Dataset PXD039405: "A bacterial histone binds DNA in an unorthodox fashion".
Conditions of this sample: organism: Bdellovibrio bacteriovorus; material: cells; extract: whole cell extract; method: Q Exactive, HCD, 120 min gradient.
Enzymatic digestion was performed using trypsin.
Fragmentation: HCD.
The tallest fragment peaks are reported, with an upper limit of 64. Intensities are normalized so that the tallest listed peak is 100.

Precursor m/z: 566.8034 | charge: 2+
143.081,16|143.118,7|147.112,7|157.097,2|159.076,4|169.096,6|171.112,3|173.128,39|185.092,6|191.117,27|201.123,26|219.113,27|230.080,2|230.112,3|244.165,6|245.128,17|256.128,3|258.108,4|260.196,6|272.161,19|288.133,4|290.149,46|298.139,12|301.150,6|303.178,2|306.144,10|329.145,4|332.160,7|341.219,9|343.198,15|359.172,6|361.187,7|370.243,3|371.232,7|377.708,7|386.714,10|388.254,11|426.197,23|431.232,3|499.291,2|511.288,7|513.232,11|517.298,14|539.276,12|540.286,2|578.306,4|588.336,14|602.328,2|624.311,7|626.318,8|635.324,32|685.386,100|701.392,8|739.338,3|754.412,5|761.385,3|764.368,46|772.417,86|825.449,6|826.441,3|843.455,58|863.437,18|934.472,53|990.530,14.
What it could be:
  AAFASPAEQLK - 0.99
Formula: C51H81N13O16
Calculated mass: 1131.5924 Da
Error: -0.2 ppm
Matched intensity: 60%
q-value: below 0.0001
Source protein: Two-component response regulator (Bd2402, Q6MKI8)
Location: 395-405
Organism: Bdellovibrio bacteriovorus
Neutral mass: 1131.592 Da
Identified fragments: 143.081: b2, 147.112: y1, 157.097: int SP-CO, 159.076: int AS, 169.096: int PA, 185.092: int SP, 191.117: int AF-CO, 219.113: int AF, 230.112: int EQ-CO, 256.128: int ASP, 258.108: int EQ, 260.196: y2, 288.133: int FAS-H2O, 290.149: b3, 298.139: int PAE, 306.144: int FAS, 329.145: int AEQ, 343.198: y6(2+), 361.187: b4, 370.243: y3-H2O, 371.232: y3-NH3, 377.708: y7-H2O(2+), 386.714: y7(2+), 388.254: y3, 426.197: int PAEQ, 499.291: y4-H2O, 517.298: y4, 588.336: y5, 685.386: y6, 754.412: y7-H2O, 772.417: y7, 825.449: y8-H2O, 843.455: y8, 990.530: y9
Likely interfering peptide: TVAVEGFANAR (2+), giving 201.123: b2, 272.161: b3, 431.232: y4, 578.306: y5, 635.324: y6, 764.368: y7, 863.437: y8, 934.472: y9